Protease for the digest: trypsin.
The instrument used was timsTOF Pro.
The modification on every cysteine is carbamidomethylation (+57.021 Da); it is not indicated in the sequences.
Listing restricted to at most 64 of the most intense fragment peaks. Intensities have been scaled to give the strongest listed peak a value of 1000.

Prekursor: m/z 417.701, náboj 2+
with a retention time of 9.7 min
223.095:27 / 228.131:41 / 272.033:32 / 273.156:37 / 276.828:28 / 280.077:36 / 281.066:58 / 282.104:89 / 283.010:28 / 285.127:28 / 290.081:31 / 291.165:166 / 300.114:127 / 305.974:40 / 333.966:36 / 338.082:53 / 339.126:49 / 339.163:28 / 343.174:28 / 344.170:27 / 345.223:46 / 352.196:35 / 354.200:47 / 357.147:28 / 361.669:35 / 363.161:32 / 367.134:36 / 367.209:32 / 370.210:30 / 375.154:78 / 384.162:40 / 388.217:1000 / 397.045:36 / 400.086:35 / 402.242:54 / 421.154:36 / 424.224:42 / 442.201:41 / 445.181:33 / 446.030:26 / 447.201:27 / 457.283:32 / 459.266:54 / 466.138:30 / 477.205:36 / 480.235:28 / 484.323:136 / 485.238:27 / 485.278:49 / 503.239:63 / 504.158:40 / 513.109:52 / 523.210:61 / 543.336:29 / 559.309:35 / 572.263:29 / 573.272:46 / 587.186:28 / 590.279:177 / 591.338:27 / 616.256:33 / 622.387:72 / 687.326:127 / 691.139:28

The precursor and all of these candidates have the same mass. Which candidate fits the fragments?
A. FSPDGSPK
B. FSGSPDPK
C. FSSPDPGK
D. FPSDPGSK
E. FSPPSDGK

Chosen: D (FPSDPGSK). Matches (b and y ions) = 4 for A, 2 for B, 2 for C, 6 for D and 3 for E.

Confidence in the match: 0.99
Fragment ions:
* 291.165 = y3
* 388.217 = y4
* 503.239 = y5
* 590.279 = y6
* 687.326 = y7
* 344.170 = y7++
* 273.156 = y3-H2O
* 370.210 = y4-H2O
* 485.238 = y5-H2O
* 572.263 = y6-H2O